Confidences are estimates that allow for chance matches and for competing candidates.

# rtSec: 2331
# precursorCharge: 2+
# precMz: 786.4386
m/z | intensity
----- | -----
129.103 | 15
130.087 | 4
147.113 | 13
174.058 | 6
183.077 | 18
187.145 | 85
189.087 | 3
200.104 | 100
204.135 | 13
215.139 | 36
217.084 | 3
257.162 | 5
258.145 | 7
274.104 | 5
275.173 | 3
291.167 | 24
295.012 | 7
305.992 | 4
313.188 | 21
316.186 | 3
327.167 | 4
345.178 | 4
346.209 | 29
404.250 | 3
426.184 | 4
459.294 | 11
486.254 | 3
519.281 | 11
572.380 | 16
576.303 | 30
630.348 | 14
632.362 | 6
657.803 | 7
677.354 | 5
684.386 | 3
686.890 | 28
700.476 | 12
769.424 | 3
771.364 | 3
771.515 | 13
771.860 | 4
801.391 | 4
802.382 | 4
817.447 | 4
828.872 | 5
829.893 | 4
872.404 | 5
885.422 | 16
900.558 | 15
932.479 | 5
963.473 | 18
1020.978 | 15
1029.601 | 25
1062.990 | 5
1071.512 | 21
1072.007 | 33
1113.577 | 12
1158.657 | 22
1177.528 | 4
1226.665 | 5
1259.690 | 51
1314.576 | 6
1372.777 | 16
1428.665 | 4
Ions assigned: 147.113 = y1, 275.173 = y2, 346.209 = y3, 459.294 = y4, 572.380 = y5, 700.476 = y6, 771.515 = y7, 900.558 = y8, 1029.601 = y9, 1259.690 = y11, 630.348 = y11++, 1372.777 = y12, 686.890 = y12++, 200.104 = b2, 313.188 = b3, 872.404 = b8, 1113.577 = b10, 1226.665 = b11, 129.103 = y1-H2O, 130.087 = y1-NH3, 257.162 = y2-H2O, 258.145 = y2-NH3, 183.077 = b2-NH3
Best hit: AQITEEEAKLLAQK 99%
Calculated mass: 1570.8566 Da
Share of listed intensity explained: 49%
Bonds covered: 11 of 13
Protein match: Merlin (NF2, P35240)
Position in protein: 388-401
Species: Homo sapiens
Neutral mass: 1570.863 Da
Order not fixed by the main ion series: A1-Q2, T4-E5
Further peaks fit a co-eluting peptide: TLTDGVLDINHEQENTPSTSGK, 3+, precursor 786.05. Ions: 204.135 = y2, 215.139 = b2, 291.167 = y3, 316.186 = b3, 576.303 = y6, 677.354 = y7

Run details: The sample was sourced from Homo sapiens. The proteins had been digested by trypsin. Fragmentation was done with HCD.